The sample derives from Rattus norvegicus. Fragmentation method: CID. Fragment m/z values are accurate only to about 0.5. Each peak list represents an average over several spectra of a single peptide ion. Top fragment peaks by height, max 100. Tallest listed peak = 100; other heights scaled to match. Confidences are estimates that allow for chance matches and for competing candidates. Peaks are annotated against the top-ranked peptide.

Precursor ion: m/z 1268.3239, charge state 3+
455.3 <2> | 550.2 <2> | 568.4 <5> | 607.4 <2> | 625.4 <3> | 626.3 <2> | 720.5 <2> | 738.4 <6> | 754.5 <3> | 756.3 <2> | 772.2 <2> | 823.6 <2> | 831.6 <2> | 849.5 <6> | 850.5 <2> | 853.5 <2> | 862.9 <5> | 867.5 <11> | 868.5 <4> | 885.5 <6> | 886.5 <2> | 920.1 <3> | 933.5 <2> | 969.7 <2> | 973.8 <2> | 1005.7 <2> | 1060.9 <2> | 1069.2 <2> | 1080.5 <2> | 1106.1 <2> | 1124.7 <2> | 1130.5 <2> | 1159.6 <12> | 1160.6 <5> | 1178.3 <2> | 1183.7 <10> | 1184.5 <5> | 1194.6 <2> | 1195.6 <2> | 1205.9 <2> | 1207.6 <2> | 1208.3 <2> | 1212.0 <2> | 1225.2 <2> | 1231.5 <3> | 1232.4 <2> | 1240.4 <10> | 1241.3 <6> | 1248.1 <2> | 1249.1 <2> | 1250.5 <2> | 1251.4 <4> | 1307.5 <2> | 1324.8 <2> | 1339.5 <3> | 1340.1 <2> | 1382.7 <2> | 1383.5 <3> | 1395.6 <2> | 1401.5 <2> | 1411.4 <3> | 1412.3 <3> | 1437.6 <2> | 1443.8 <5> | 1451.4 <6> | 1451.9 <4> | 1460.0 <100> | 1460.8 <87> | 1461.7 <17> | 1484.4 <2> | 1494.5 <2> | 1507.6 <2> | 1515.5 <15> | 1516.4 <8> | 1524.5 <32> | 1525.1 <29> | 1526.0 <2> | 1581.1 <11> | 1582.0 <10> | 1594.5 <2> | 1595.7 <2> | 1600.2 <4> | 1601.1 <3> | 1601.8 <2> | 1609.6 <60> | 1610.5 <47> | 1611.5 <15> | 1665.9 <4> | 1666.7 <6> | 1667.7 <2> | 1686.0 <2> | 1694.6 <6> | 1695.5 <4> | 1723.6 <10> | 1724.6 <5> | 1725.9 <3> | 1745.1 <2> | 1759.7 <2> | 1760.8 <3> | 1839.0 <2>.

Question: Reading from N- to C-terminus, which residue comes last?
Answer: K, that is, lysine.

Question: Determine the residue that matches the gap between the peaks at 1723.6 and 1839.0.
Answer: Between the peaks lies a gap of 115.4, matching aspartate (D), for which the residue mass is 115.0.

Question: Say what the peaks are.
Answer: 1460.0 y26++, 1609.6 y29++, 1524.5 y27++, 1515.5 y27-H2O++ or y27-NH3++, 1159.6 y10, 1581.1 y28++, 867.5 b10-H2O, 1723.6 y14, 1183.7 y20++, 1240.4 y21++, 1666.7 b18, 738.4 b9-H2O, 885.5 b10, 1160.6 y10 iso1, 1724.6 y14 iso1, 868.5 b10-H2O iso1, 1665.9 y30++, 1411.4 y25++, 1667.7 b18 iso1, 1437.6 b16, 1839.0 y15, 886.5 b10 iso1

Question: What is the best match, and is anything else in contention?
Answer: IGTSGGIGLEPGSVVITQQAVDEC[+57.0215]FKPEFEQIVLGK
Estimated confidence: very strong
Runners-up: none in contention

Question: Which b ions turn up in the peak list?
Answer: b10, b16 and b18.

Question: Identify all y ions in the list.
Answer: y10, y14, y15, y20, y21, y25, y26, y27, y28, y29 and y30.